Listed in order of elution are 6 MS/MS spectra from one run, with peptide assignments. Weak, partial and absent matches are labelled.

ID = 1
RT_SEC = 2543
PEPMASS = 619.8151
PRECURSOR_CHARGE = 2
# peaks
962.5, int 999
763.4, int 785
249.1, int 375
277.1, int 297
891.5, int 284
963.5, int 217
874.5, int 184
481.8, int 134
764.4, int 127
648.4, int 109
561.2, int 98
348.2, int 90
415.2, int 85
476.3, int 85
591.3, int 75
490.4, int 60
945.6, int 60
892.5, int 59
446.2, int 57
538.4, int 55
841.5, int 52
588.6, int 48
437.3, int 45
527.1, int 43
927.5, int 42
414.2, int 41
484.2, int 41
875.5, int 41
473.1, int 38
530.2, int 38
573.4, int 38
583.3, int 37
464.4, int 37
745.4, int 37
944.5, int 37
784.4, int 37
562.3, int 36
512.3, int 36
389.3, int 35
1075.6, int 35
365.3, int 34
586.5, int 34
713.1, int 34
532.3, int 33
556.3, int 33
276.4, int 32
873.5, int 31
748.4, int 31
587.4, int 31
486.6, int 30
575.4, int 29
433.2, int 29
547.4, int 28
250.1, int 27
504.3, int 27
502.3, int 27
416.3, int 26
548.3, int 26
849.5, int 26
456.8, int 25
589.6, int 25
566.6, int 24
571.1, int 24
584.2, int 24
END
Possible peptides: {"YLAQN[Deamidated]SATLEK": 0.99}
Cleavages seen: 7 of 10
Organism: Mesomycoplasma hyopneumoniae
Marked peaks:
249.1,a2+
277.1,b2+
348.2,b3+
389.3,y3+
446.2,y8++
476.3,b4+
481.8,y9++
490.4,y4+
561.2,y5+
562.3,y5+ isotope
591.3,b5+
648.4,y6+
745.4,y7-H2O+
763.4,y7+
764.4,y7+ isotope
873.5,y8-H2O+
874.5,y8-NH3+
875.5,y8-NH3+ isotope
891.5,y8+
892.5,y8+ isotope
944.5,y9-H2O+
962.5,y9+

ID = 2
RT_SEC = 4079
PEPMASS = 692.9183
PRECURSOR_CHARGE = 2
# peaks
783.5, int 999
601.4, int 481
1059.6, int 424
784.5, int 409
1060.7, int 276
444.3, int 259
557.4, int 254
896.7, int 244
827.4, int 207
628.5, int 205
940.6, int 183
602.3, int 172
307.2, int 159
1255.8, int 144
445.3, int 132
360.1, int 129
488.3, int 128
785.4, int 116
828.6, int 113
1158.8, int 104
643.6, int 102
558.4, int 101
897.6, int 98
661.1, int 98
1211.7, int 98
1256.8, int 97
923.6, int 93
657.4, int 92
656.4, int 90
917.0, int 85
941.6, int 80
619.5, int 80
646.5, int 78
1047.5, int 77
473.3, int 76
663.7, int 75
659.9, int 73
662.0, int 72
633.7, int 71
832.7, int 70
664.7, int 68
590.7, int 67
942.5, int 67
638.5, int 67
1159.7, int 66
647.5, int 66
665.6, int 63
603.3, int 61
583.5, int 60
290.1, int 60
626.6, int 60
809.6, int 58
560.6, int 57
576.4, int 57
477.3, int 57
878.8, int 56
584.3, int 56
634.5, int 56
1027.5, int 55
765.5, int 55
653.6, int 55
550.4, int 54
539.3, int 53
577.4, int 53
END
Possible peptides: {"KPVYIPEIPTVK at M+1": 0.99}
Cleavages seen: 7 of 11
Organism: Mesomycoplasma hyopneumoniae
Marked peaks:
307.2,b3-H2O+
444.3,y4+
488.3,b4+
539.3,y5-H2O+
557.4,y5+
558.4,y5+ isotope
583.5,b5-H2O+
601.4,b5+
602.3,b5+ isotope
619.5,b11++ or y11-H2O++
628.5,y11++
765.5,y7-H2O+
783.5,y7+
784.5,y7+ isotope
809.6,b7-H2O+
827.4,b7+
828.6,b7+ isotope
896.7,y8+
897.6,y8+ isotope
940.6,b8+
941.6,b8+ isotope
1059.6,y9+
1060.7,y9+ isotope
1158.8,y10+
1159.7,y10+ isotope
1255.8,y11+
1256.8,y11+ isotope

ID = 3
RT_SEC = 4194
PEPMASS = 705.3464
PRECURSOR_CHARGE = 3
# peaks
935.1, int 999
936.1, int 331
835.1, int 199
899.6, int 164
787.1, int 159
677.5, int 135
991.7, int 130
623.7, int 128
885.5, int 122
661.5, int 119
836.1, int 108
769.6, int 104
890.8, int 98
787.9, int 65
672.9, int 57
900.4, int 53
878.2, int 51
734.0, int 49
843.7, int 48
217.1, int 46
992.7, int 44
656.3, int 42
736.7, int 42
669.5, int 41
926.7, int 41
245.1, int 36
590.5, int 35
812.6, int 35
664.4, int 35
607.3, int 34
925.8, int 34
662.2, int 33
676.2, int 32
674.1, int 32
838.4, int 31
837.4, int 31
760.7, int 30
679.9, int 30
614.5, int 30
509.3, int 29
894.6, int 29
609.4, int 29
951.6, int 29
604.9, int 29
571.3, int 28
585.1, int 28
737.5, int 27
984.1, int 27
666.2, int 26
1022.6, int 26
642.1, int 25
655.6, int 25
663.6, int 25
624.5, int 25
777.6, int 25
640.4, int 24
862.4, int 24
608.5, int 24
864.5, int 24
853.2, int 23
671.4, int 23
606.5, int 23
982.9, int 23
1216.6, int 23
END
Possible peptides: {"MLAEMAIHHQSDFENIVK at M+1": 0.99}
Cleavages seen: 11 of 17
Organism: Mesomycoplasma hyopneumoniae
Marked peaks:
217.1,a2+
245.1,b2+
623.7,b16+++ or y16+++
661.5,y17+++
677.5,y11++
734.0,y12++
769.6,y13++
835.1,y14++
864.5,y7+
890.8,y15-H2O++ or y15-NH3++
899.6,y15++
935.1,y16++
951.6,y8+
984.1,b17++
991.7,y17++
1216.6,y10+

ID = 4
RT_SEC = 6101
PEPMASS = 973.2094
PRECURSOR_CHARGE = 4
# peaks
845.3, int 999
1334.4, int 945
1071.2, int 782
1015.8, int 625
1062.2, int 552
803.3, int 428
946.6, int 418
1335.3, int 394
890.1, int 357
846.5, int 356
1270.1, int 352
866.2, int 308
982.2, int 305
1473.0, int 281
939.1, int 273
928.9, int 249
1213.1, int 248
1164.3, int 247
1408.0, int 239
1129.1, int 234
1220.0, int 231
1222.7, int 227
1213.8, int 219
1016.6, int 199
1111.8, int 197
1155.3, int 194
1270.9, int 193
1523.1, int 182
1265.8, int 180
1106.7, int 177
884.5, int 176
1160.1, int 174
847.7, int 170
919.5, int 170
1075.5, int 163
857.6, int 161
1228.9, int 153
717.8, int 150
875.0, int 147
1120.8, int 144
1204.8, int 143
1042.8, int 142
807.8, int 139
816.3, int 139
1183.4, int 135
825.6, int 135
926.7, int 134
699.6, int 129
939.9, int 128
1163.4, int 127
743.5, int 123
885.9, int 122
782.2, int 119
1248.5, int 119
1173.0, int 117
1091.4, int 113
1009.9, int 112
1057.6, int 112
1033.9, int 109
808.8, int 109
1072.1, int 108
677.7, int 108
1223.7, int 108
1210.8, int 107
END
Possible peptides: {"KIDGSTNFENLTIESVGNDFSRLEFETPNEDDQK at M+1": 0.80, "KIDGSTNFENLTIESVGN[Deamidated]DFSRLEFETPNEDDQK": 0.15}
The 1 Da shift has two readings: isotope or deamidation.
Organism: Mesomycoplasma hyopneumoniae
Marked peaks (top candidate):
717.8,b13++
782.2,b14++
825.6,b15++
845.3,y7+
890.1,b24+++
946.6,y8+
982.2,b26+++
1015.8,b27+++
1042.8,y17++
1057.6,y9-H2O+
1071.2,y18++
1075.5,y9+
1106.7,b10+
1120.8,y19++
1164.3,y20++
1213.1,b22++
1222.7,y10+
1223.7,y10+ isotope
1228.9,y21++
1270.1,b23++
1334.4,b24++
1408.0,b25++
1523.1,b27++

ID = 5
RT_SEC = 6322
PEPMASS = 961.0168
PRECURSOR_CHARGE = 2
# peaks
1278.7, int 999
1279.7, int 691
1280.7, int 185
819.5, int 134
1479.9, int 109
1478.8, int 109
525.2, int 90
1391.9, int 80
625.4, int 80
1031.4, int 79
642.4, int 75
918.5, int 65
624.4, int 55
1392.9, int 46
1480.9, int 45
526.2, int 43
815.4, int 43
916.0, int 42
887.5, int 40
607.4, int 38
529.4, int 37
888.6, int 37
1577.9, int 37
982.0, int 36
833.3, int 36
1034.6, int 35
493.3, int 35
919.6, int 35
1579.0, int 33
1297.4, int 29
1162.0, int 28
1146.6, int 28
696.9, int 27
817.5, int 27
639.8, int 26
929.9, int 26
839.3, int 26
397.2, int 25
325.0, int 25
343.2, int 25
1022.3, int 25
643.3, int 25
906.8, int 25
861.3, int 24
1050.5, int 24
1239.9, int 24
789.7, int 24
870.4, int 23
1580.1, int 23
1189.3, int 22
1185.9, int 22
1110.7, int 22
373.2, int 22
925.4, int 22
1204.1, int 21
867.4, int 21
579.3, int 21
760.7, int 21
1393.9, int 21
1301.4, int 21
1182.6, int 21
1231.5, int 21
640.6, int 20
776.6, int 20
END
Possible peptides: {"ENVVSLPFFNEDGVILK at M+1": 0.95}
Cleavages seen: 7 of 16
Organism: Mesomycoplasma hyopneumoniae
Marked peaks:
343.2,b3+
529.4,y5+
624.4,b6-H2O+
625.4,b6-NH3+
642.4,b6+
643.3,b6+ isotope
789.7,y14++
887.5,y8+
1034.6,y9+
1278.7,y11+
1279.7,y11+ isotope
1391.9,y12+
1392.9,y12+ isotope
1478.8,y13+
1479.9,y13+ isotope
1577.9,y14+
1579.0,y14+ isotope

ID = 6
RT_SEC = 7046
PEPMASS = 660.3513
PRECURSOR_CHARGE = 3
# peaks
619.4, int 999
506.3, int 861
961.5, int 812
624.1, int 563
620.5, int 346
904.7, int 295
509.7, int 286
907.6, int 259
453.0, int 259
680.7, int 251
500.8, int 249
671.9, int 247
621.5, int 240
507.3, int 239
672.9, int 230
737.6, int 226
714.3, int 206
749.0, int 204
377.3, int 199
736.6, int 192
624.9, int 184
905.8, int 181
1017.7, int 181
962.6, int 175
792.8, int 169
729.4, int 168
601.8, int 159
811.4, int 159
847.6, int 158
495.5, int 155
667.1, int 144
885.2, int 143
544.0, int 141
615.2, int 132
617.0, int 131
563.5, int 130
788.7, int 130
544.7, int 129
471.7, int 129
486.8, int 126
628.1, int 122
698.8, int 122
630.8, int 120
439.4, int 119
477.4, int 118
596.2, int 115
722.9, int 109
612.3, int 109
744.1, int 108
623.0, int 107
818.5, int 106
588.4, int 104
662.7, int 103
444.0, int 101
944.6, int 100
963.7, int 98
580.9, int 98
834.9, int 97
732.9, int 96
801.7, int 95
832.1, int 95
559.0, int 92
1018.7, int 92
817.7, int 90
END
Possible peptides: {"SPEIHIN[Deamidated]LINDLLEMAR": 0.50, "SPEIHINLINDLLEMAR at M+1": 0.15, "anything else": 0.35}
The 1 Da shift has two readings: isotope or deamidation.
Marked peaks (top candidate):
377.3,y3+
506.3,y4+
507.3,y4+ isotope
619.4,y5+
620.5,y5+ isotope
624.1,b11++
737.6,b13++
847.6,y7+
961.5,y8+
962.6,y8+ isotope

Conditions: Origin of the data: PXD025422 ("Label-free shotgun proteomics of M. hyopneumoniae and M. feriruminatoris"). Organisms in this study: Mesomycoplasma hyopneumoniae 232 and Mycoplasma feriruminatoris. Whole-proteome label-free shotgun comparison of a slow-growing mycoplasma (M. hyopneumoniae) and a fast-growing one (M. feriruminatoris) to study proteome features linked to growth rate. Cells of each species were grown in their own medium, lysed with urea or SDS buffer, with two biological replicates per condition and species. Washed cell pellets lysed in urea or SDS (FASP) buffer, reduced, alkylated, digested with Lys-C then trypsin, C18 desalted; nanoLC C18 120 min gradient on LTQ-Orbitrap Velos Pro, positive DDA top-20 CID. Conditions of this sample: strain: 232; material: cells; medium: Hayflick medium without glucose with 0.5% sodium pyruvate; time: 48 h growth. Proteins were subjected to digestion with trypsin. Acquired on LTQ Orbitrap Velos with CID. Low-resolution MS/MS; allow 0.5 m/z on fragment masses.